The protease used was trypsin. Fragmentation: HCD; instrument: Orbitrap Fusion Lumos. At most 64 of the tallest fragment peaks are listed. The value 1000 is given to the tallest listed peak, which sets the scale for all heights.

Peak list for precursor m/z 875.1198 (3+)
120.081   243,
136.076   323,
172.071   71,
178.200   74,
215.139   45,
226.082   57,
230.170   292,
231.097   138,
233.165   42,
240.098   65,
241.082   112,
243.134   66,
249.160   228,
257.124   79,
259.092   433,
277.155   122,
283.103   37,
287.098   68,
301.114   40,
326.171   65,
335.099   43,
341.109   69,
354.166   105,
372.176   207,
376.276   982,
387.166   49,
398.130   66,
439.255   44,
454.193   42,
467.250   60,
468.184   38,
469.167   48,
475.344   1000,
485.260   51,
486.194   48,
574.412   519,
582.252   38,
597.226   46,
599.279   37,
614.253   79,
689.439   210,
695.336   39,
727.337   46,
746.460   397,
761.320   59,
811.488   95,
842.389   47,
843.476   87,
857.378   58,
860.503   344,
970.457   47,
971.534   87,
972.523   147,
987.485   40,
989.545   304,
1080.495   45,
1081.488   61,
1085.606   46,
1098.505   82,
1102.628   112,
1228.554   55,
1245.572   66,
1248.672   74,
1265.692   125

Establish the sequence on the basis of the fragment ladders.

The 3+ precursor at m/z 875.1198 corresponds to a neutral mass of 2622.338 Da.

y fragments, read from the C-terminus, starting with one water and one proton (19.018):
y1 376.276: +357.258 = K(+229.16)
y2 475.344: +99.068 = V
y3 574.412: +99.068 = V
y4 689.439: +115.027 = D
y5 746.460: +57.021 = G
y6 860.503: +114.043 = N
y7 989.545: +129.042 = E
y8 1102.628: +113.083 = L/I
y9 1265.692: +163.064 = Y
How far from the last y ion to MH+? 1357.65 = an unassigned stretch

From the N-terminus, the b series, with one proton (1.007) as its origin:
b2 259.092: +258.085 = a gap consistent with E + E
b3 372.176: +113.084 = L/I
b4 485.260: +113.084 = L/I
b ion 842.389: +357.129 = an unassigned stretch
b ion 1098.505: +256.116 = a gap consistent with Q + Q
b ion 1245.572: +147.067 = F

Given the precursor mass, the b ion at 1245.572 and the y ion at 1265.692 break bonds that are 113.09 apart: L/I

Partial sequence: <gap 258.085>LL<gap 357.129><gap 256.116>FLYLENGDVVK[TMT6plex]. Any L could be I.

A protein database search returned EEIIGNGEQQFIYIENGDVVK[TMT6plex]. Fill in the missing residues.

Gap 258.085 -> EE (258.085)
Gap 357.129 -> GNGE (357.128)
Gap 256.116 -> QQ (256.117)
Whole peptide: calculated 2622.338 Da, measured 2622.338.

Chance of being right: 0.99
Peak annotations: 475.344 (y_2), 376.276 (y_1), 574.412 (y_3), 259.092 (b_2), 746.460 (y_5), 860.503 (y_6), 136.076 (imm Y), 989.545 (y_7), 230.170 (tag ion), 120.081 (imm F), 249.160 (int(IY-CO)), 689.439 (y_4), 372.176 (b_3), 972.523 (y_7-NH3), 231.097 (a_2), 1265.692 (y_9), 277.155 (int(IY)), 241.082 (b_2-H2O), 1102.628 (y_8), 354.166 (b_3-H2O), 843.476 (y_6-NH3), 971.534 (y_7-H2O), 1098.505 (b_10), 257.124 (int(QQ)), 1248.672 (y_9-NH3), 172.071 (int(GN)), 287.098 (int(NGD)), 1245.572 (b_11), 243.134 (int(EI)), 1081.488 (b_10-NH3), 467.250 (b_4-H2O), 1228.554 (b_11-NH3), 485.260 (b_4), 842.389 (b_8), 1085.606 (y_8-NH3), 215.139 (int(EI-CO)), 1080.495 (b_10-H2O), 301.114 (int(NGE)), 695.336 (b_7-H2O), 283.103 (int(NGE-H2O))